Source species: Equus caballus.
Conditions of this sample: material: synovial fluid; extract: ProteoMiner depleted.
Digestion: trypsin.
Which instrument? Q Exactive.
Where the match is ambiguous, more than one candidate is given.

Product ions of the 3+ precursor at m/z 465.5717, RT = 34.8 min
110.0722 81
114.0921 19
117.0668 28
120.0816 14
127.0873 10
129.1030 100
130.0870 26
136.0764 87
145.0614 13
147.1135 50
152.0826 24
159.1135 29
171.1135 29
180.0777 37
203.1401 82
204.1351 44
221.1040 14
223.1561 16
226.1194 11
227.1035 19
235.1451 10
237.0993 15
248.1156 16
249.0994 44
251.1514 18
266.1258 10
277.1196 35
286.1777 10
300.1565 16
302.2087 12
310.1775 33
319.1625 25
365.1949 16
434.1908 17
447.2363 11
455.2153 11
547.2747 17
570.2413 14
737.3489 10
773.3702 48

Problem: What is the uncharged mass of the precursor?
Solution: Multiplying (m/z − 1.00728) by 3 gives a neutral mass of 1393.693 Da.

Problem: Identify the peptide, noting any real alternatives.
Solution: GSVQHLPELDDGK
Certainty: 0.99

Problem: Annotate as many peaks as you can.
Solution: 147.1135 y1 | 204.1351 y2 | 319.1625 y3 | 434.1908 y4 | 547.2747 y5 | 773.3702 y7 | 145.0614 b2 | 129.1030 y1-H2O | 130.0870 y1-NH3 | 226.1194 b3-H2O | 117.0668 a2 | 365.1949 int(VQH) | 455.2153 int(PELD) | 570.2413 int(PELDD) | 110.0722 Imm-H

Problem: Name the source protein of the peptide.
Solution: Fetuin B (FETUB, F6RRV1), residues 288 to 300.

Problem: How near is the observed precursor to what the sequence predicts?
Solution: Computed m/z 465.5685, giving +6.8 ppm error.

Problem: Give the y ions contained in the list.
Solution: y1, y2, y3, y4, y5 and y7.

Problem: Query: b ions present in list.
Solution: b2.